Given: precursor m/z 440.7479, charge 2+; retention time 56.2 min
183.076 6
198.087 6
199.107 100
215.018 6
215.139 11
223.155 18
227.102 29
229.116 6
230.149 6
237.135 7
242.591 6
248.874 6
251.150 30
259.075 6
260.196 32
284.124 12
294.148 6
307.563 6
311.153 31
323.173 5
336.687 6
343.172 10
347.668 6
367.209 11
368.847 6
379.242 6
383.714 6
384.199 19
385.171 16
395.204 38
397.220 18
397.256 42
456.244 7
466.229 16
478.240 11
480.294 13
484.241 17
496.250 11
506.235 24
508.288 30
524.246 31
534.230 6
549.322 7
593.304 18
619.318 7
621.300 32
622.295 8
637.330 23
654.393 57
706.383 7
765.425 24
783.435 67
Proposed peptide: PEGTVHIK
Confidence: very strong, 99%
Modifications: none
Chemical formula: C39H65N11O12
Calculated mass: 879.4814 Da
Intensity explained: 64%
Bond coverage: 6 of 7
From protein: Small ribosomal subunit protein uS11 (rpsK, Q8KAJ6)
Residues: 15-22
Neutral mass: 879.481 Da
Termini: one end was not made by the enzyme
Peak identities:
| m/z | ion |
|---|---|
| 199.11 | a(2) |
| 783.44 | y(7) |
| 654.39 | y(6) |
| 397.26 | y(3) |
| 395.20 | int(GTVH) |
| 621.30 | b(6) |
| 260.20 | y(2) |
| 311.15 | b(6)^2 |
| 251.15 | int(HI) |
| 227.10 | b(2) |
| 765.43 | y(7)-18 |
| 223.16 | int(HI-28) |
| 593.30 | a(6) |
| 484.24 | b(5) |
| 385.17 | b(4) |
| 466.23 | b(5)-18 |
| 284.12 | b(3) |
| 456.24 | a(5) |
| 237.14 | int(VH) |
| 379.24 | y(3)-18 |

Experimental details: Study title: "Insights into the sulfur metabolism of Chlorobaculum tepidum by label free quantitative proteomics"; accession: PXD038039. In terms of species, the sample is from Chlorobaculum tepidum TLS. Peptides were produced with trypsin as the protease. The fragments were produced by HCD.